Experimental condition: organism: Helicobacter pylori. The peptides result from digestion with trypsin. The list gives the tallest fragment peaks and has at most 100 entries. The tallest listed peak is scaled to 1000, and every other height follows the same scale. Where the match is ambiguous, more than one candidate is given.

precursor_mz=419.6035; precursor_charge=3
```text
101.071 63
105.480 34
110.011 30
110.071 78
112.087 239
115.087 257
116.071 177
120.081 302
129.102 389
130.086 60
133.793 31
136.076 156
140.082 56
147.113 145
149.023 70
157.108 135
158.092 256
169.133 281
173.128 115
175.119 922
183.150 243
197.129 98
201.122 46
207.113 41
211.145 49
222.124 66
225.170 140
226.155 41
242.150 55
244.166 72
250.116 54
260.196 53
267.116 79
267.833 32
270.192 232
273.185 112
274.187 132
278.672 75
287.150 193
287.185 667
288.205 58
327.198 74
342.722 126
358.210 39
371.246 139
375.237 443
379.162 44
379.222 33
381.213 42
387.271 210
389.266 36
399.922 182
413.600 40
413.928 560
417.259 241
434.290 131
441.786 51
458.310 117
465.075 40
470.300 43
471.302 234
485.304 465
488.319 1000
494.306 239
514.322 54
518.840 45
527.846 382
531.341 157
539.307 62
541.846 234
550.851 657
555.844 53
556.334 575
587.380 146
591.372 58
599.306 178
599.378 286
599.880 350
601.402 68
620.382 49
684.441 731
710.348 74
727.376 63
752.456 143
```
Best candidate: RLFRPVLSLR
Estimated probability: 99%
PTMs: none | Calculated mass: 1255.7877 Da | Cleavages seen: 9 of 9 | Source protein: Acyl-[acyl-carrier-protein]--UDP-N-acetylglucosamine O-acyltransferase (lpxA, A0A1A9H3Y3) | Organism: Helicobacter pylori | Measured neutral mass: 1255.789 Da
Labelled peaks: {"488.319": "y4", "175.119": "y1", "684.441": "y6", "287.185": "b4^2+", "550.851": "y9^2+", "556.334": "b4-NH3", "413.928": "p-NH3^3+", "485.304": "b8^2+", "375.237": "y3", "120.081": "imm F", "169.133": "internal-PV-CO", "158.092": "y1-NH3", "417.259": "b3", "494.306": "y8^2+", "112.087": "imm R-NH3", "471.302": "y4-NH3", "541.846": "b9^2+", "270.192": "b2", "587.380": "y5", "752.456": "b6-NH3", "157.108": "y1-H2O", "342.722": "y6^2+", "173.128": "internal-LS-CO", "197.129": "internal-PV", "278.672": "b4-NH3^2+", "327.198": "b5-NH3^2+", "288.205": "y2", "441.786": "b7^2+", "201.122": "internal-LS", "470.300": "y4-H2O", "413.600": "p-H2O^3+", "358.210": "y3-NH3", "389.266": "a3"}